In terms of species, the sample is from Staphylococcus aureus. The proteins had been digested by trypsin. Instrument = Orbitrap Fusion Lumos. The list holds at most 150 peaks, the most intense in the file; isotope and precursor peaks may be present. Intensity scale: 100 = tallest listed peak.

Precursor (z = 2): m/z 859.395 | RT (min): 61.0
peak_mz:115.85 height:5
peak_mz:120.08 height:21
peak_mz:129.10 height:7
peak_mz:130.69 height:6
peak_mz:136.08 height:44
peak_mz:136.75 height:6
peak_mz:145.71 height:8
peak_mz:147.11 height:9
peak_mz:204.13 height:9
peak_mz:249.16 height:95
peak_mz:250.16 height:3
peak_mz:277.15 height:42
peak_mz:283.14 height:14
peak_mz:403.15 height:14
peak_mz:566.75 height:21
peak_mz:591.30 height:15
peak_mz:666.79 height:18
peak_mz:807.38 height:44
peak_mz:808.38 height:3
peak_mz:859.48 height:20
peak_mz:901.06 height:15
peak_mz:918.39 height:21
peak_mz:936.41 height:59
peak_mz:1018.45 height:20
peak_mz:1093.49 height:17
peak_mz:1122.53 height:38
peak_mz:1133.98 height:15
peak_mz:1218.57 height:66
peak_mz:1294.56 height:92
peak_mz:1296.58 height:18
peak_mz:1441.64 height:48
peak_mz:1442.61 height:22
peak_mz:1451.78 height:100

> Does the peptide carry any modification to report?
None to report.

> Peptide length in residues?
Residue count: 15.

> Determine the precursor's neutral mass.
With 1.00728 as the proton mass, (m/z − 1.00728) × 2 = 1716.775 Da.

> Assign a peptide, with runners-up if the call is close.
{"LYFGDSVETDEDISK": 0.99}

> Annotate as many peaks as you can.
y1 at 147.11, y5 at 591.30, y7 at 807.38, y8 at 936.41, y10 at 1122.53, y12 at 1294.56, y13 at 1441.64, b2 at 277.15, y1-H2O at 129.10, y9-NH3 at 1018.45, a2 at 249.16, imm F at 120.08, imm Y at 136.08, a2 M+1 at 250.16, y7 M+1 at 808.38

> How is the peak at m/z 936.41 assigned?
mz=936.41; ion=y8; description=the last 8 residues (ETDEDISK), charge 1+

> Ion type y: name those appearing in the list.
y1, y5, y7, y8, y10, y12 and y13.

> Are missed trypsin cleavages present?
No site was missed.